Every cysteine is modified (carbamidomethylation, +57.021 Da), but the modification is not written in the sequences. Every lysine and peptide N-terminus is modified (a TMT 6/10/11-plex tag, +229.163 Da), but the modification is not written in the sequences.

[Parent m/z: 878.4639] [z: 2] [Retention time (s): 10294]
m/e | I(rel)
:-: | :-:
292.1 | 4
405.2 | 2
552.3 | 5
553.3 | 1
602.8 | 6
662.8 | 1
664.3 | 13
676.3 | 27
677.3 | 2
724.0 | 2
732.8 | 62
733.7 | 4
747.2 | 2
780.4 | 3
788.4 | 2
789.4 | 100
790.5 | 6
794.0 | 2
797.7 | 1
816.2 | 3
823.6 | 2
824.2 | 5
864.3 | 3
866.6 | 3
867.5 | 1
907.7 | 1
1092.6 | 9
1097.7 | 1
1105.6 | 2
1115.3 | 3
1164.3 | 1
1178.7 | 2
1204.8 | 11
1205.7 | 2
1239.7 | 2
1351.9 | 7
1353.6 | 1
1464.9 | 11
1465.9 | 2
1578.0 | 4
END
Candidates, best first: {"SLSFPQTDVFLIC": "secure"}
Elemental formula: C78[13C]4H127N16[15N]O23S | Calculated monoisotopic mass: 1754.9116 Da | Mass error: +0.9 ppm | Intensity explained: 23% | Cleavages seen: 6 of 12 | Source protein: Rho-related protein rac1A (PAPYR_7226, A0ABQ8UJ44) | Residues: 101-113 | Protein's organism: Paratrimastix pyriformis | Cleavage: one end was not made by the enzyme | Order not fixed by the main ion series: S1-F4, P5-D8
Fragment matches: 292.1: y2 | 405.2: y3 | 552.3: y4 | 553.3: y4 isotope | 664.3: b4 | 1092.6: y9 | 1105.6: b8 | 1204.8: b9 | 1205.7: b9 isotope | 1351.9: b10 | 1464.9: b11 | 1465.9: b11 isotope | 1578.0: b12

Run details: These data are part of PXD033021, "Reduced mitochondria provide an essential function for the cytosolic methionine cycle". The sample derives from Paratrimastix pyriformis. Sample conditions: material: cells; tmt channels: differential centrifugation subcellular fractions (LOPIT). Protease for the digest: trypsin. Measured on Orbitrap Fusion (CID). Fragment masses are of low resolution, good to about 0.5 m/z.